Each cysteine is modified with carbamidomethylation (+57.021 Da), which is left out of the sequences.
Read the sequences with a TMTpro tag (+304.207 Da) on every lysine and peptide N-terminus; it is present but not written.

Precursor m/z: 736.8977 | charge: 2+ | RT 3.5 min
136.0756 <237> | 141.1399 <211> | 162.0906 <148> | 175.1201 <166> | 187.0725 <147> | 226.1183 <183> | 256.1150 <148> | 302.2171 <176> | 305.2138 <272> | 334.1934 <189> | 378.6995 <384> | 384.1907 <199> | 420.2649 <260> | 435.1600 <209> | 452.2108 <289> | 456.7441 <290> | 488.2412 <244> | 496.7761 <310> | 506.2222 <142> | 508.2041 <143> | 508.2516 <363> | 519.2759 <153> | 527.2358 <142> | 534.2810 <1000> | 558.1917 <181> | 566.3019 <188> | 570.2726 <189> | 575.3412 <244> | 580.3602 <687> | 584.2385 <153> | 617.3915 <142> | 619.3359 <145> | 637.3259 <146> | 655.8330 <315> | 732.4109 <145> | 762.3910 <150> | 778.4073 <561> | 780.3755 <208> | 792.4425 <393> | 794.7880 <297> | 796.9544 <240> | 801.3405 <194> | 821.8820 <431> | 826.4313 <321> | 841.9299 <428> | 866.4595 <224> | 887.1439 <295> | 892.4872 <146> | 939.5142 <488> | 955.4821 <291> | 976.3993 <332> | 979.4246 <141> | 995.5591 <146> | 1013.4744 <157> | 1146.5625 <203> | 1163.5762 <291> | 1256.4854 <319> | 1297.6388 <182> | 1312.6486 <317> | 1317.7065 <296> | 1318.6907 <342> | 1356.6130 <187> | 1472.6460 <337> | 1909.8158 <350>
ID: NDFPDEK
Conf.: very likely
Mods: only the fixed ones
Organism: Homo sapiens
Precursor neutral mass: 1471.781 Da
Fragment ions:
- 305.2138: cleaved tag
- 534.2810: b2
- 580.3602: y2
- 778.4073: b4
- 792.4425: y4
- 939.5142: y5

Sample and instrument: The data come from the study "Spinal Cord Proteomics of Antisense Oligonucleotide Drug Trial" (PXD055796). Sample organism: Homo sapiens. Proteolysis was carried out with trypsin. MS/MS on Orbitrap Astral, fragmentation by HCD.